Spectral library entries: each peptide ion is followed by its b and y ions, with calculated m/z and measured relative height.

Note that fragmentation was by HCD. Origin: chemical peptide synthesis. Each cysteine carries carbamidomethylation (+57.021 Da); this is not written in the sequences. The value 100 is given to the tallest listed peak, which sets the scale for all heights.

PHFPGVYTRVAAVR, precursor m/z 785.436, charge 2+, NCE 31
175.119:32 y1,235.119:100 b2,274.187:2 y2,345.224:1 y3,382.187:24 b3,
515.330:2 y5,594.846:23 y11^2+,635.330:3 b6,668.380:27 y12^2+,698.380:1 b13^2+,
736.910:17 y13^2+,798.393:2 b7,935.542:2 y8,1055.542:1 b9,1091.632:2 y10,
1154.611:2 b10,1188.685:25 y11,1335.753:5 y12,1395.753:9 b13

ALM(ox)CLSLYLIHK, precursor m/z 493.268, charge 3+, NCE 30
147.113:13 y1,185.128:32 b2,255.674:6 y4^2+,284.172:80 y2,332.164:14 b3,
337.205:24 y5^2+,393.747:7 y6^2+,397.256:48 y3,437.263:6 y7^2+,492.194:20 b4,
493.805:5 y8^2+,510.340:66 y4,573.821:19 y9^2+,605.279:13 b5,647.338:72 y10^2+,
673.403:100 y5,692.311:16 b6,703.880:6 y11^2+,786.487:40 y6,805.395:5 b7,
873.519:75 y7,986.603:25 y8,1146.634:12 y9

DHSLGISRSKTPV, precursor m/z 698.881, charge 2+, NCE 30
215.139:100 y2,253.093:81 b2,316.187:18 y3,340.125:32 b3,453.209:6 b4,
510.231:8 b5,541.291:10 b10^2+,572.838:3 y11^2+,591.815:36 b11^2+,623.315:6 b6,
640.341:7 b12^2+,641.367:29 y12^2+,687.415:3 y6,774.447:14 y7,866.448:2 b8,
887.531:6 y8,944.552:34 y9,953.480:1 b9,1057.636:21 y10,1081.575:15 b10,
1144.668:37 y11,1182.623:22 b11

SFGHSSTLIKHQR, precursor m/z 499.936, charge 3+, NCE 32
175.119:11 y1,220.622:24 y3^2+,235.108:17 b2,284.669:14 y4^2+,292.129:2 b3,
303.178:17 y2,341.211:6 y5^2+,397.753:3 y6^2+,429.188:7 b4,440.236:77 y3,
448.277:7 y7^2+,491.793:11 y8^2+,516.220:7 b5,535.309:64 y9^2+,568.331:69 y4,
603.839:30 y10^2+,632.349:100 y11^2+,681.415:29 y5,704.300:11 b7,705.884:3 y12^2+,
794.500:8 y6,817.384:18 b8,895.547:6 y7,930.468:4 b9,982.579:13 y8,
1069.611:18 y9

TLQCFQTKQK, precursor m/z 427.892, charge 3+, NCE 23
147.113:2 y1,215.139:19 b2,275.171:2 y2,316.690:1 y5^2+,343.198:1 b3,
390.224:3 y6^2+,470.239:19 y7^2+,504.314:3 y4,534.269:100 y8^2+,590.811:19 y9^2+,
632.373:2 y5,779.441:3 y6,939.472:1 y7

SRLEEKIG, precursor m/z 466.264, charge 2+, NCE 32
189.123:19 y2,244.140:6 b2,317.218:3 y3,357.224:4 b3,372.206:2 b6^2+,
428.748:43 b7^2+,446.261:3 y4,486.267:22 b4,615.310:57 b5,743.405:100 b6

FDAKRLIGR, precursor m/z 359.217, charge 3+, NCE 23
263.103:10 b2,307.708:2 y5^2+,371.756:6 y6^2+,407.275:70 y7^2+,458.309:1 y4,
464.788:100 y8^2+

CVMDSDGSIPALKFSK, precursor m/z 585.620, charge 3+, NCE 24
147.113:2 y1,260.106:25 b2,381.213:2 y3,391.147:5 b3,395.745:66 y7^2+,
452.287:2 y8^2+,506.174:1 b4,524.313:5 y10^2+,581.827:4 y11^2+,622.392:2 y5,
625.343:11 y12^2+,682.856:25 y13^2+,693.429:4 y6,748.377:100 y14^2+,765.254:3 b7,
790.482:79 y7,797.911:5 y15^2+,852.286:18 b8,965.370:2 b9

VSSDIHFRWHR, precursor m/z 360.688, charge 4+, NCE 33
175.119:100 y1,187.108:4 b2,312.178:7 y2,313.500:14 y6^3+,327.683:4 y4^2+,
351.195:5 y7^3+,389.537:3 y8^3+,401.217:34 y5^2+,418.548:4 y9^3+,469.746:63 y6^2+,
498.257:14 y3,526.288:74 y7^2+,583.802:61 y8^2+,627.318:43 y9^2+